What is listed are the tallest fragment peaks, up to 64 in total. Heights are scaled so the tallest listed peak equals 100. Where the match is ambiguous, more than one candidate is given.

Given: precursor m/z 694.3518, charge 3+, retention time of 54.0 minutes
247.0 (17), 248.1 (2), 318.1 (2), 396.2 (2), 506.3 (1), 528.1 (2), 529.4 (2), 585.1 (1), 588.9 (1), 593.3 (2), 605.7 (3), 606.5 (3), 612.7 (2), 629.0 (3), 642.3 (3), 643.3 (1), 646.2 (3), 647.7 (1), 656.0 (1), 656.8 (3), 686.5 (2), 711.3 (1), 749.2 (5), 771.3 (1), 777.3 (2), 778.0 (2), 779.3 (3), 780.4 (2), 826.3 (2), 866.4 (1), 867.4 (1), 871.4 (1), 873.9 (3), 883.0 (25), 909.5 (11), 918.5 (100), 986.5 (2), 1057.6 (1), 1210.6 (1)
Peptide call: (tmt)-YLSSVSSQETQGGPLAPM
Chance of being right: 90%
Modifications: a TMT 6/10/11-plex tag on the N-terminus; Calculated mass: 2080.0350 Da; Precursor mass error: -0.7 ppm; Species: Homo sapiens; Termini: one end was not made by the enzyme
Ion assignments:
y2 247.0
y3 318.1
b2 506.3
b3 593.3
b9++ 605.7
y7 642.3
y7 isotope 643.3
b10++ 656.8
b13++ 777.3
b5 779.3
b5 isotope 780.4
b6 866.4
y9 871.4
b16++ 918.5
b9 1210.6

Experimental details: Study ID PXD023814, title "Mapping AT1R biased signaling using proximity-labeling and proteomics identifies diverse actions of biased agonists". The sample under study is from Homo sapiens. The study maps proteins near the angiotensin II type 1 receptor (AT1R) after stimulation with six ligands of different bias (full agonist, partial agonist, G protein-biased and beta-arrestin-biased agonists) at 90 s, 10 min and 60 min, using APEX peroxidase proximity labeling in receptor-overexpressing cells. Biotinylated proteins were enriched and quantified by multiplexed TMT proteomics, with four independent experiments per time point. Sample details: material: cells (streptavidin-enriched proximity-labeled proteins); genotype: doxycycline-inducible AT1R-APEX overexpression; extract: biotin-streptavidin enrichment; method: TMT multiplexed labeling, Orbitrap. Peptides were produced with trypsin as the protease. Fragmentation was done with CID. Low-resolution MS/MS; allow 0.5 m/z on fragment masses.